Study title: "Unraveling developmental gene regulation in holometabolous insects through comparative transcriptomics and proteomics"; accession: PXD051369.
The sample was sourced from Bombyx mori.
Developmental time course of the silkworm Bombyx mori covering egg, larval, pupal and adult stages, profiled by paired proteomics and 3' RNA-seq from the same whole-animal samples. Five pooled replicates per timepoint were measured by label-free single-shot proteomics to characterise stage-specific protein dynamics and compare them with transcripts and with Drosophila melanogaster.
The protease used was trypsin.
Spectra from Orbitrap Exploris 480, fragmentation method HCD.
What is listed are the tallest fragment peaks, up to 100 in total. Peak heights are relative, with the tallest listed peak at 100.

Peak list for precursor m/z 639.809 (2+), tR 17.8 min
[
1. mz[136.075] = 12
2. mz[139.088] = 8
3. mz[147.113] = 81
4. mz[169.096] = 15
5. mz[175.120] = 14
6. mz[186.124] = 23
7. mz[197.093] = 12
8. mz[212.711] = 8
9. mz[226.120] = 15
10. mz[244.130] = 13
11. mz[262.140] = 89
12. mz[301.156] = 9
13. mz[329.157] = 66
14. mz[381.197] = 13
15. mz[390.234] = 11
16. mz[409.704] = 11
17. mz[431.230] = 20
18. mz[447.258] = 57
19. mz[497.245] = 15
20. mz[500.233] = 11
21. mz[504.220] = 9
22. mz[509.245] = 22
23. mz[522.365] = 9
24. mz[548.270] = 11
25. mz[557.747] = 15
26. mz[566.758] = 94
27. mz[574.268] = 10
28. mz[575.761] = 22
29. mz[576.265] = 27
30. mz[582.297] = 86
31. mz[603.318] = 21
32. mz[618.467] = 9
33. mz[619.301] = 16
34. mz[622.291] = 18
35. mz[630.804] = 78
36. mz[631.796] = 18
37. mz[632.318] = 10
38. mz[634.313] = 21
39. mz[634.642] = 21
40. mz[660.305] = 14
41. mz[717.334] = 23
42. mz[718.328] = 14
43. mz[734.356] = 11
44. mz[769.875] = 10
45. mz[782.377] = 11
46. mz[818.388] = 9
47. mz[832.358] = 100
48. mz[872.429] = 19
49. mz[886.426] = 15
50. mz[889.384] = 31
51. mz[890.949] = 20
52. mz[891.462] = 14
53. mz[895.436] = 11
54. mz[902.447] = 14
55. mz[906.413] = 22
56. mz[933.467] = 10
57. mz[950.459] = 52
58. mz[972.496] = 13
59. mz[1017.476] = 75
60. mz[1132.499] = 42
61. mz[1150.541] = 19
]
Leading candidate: DGRPAYGDGKDK - 0.99
Calculated monoisotopic mass: 1277.6000 Da
Share of listed intensity explained: 68%
Bonds covered: 9 of 11
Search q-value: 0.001
Precursor neutral mass: 1277.603 Da
Termini: one end was not made by the enzyme
Residues the ladder does not order: G2-R3, P4-A5
What each peak is:
Y immonium 136.075
y(1) 147.113
internal PA 169.096
internal GK 186.124
y(2)-H2O 244.130
y(2) 262.140
y(6)-H2O^2 301.156
b(3) 329.157
y(3) 390.234
y(4) 447.258
b(5) 497.245
b(10)-H2O^2 500.233
b(10)^2 509.245
b(11)-H2O^2 557.747
b(11)^2 566.758
y(11)^2 582.297
y(6) 619.301
p-H2O^2 630.804
a(6) 632.318
b(6) 660.305
b(7) 717.334
y(7) 782.377
b(8) 832.358
b(9) 889.384
y(9) 950.459
b(10) 1017.476
b(11) 1132.499